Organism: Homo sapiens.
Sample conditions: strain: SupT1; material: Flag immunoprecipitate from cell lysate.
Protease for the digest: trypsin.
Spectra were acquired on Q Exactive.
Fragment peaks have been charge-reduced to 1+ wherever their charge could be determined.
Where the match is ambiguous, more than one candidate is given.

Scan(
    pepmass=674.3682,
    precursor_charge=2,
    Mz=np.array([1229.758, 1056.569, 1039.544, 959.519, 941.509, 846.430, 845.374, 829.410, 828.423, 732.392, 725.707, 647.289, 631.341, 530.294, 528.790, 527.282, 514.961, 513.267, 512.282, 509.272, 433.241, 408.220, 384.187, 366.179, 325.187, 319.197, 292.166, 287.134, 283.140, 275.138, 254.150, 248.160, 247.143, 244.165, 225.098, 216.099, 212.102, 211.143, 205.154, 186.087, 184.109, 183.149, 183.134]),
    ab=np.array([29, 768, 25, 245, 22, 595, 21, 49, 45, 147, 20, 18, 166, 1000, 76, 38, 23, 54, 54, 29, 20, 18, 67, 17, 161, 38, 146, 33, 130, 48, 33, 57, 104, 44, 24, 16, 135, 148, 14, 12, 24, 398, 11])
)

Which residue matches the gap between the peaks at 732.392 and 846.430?
A gap of 114.038 fits asparagine (N), residue mass 114.043.

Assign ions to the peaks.
248.160  y2
319.197  y3
433.241  y4
530.294  y5
631.341  y6
732.392  y7
846.430  y8
959.519  y9
1056.569  y10
528.790  y10 2+
292.166  b2
512.282  y5-H2O
513.267  y5-NH3
828.423  y8-H2O
829.410  y8-NH3
941.509  y9-H2O
1039.544  y10-NH3
275.138  b2-NH3
183.149  PL-CO internal
184.109  PN-CO internal
186.087  NA internal
211.143  PL internal
212.102  PN internal
216.099  NT internal
283.140  PNA internal
287.134  NAT internal
325.187  PLN internal
384.187  TPNA internal
527.282  PLNTT internal

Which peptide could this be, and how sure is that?
YKPLNTTPNATK
Conf.: 99%